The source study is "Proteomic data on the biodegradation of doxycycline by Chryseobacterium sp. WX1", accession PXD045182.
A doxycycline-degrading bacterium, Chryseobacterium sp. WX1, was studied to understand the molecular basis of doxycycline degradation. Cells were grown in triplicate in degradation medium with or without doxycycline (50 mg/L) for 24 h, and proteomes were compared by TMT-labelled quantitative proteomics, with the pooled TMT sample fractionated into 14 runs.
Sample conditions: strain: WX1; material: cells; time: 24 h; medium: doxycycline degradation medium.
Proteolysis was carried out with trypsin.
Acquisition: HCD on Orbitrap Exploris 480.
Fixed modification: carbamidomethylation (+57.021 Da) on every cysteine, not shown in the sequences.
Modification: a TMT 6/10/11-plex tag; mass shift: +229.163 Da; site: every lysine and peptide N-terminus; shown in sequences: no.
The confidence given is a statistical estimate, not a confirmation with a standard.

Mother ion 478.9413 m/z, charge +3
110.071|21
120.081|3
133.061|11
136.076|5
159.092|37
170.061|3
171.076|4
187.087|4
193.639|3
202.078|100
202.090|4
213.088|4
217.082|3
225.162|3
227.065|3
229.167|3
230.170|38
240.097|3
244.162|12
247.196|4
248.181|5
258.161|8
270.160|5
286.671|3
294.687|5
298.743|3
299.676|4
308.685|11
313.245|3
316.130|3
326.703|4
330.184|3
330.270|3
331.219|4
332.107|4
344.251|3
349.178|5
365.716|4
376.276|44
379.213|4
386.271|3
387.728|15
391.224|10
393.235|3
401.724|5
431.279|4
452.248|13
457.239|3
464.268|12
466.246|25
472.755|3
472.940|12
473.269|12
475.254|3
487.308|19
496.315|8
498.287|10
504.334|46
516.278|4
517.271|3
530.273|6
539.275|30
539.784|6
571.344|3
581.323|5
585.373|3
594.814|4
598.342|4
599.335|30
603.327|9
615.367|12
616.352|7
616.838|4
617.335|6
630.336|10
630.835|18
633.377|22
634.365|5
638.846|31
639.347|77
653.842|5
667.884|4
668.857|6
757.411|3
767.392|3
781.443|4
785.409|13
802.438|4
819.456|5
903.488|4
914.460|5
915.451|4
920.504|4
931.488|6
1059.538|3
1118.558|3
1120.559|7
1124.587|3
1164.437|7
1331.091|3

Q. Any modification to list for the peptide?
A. Modifications to report: none.

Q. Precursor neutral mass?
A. Multiplying (m/z − 1.00728) by 3 gives a neutral mass of 1433.802 Da.

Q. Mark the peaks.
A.
376.28,y1
504.33,y2
633.38,y3
819.46,y4
920.50,y5
386.27,b1
193.64,b1^2
258.16,b2^2
308.69,b3^2
802.44,b4
401.72,b4^2
931.49,b5
466.25,b5^2
1059.54,b6
530.27,b6^2
487.31,y2-17
615.37,y3-18
498.29,b2-17
599.34,b3-17
299.68,b3-18^2
785.41,b4-17
914.46,b5-17
457.24,b5-18^2
903.49,a5
472.94,parent-18^3
473.27,parent-17^3
159.09,imm(W)
230.17,tag ion

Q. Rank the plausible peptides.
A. RETWEQK, 99%

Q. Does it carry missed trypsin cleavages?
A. 1 found, after R1.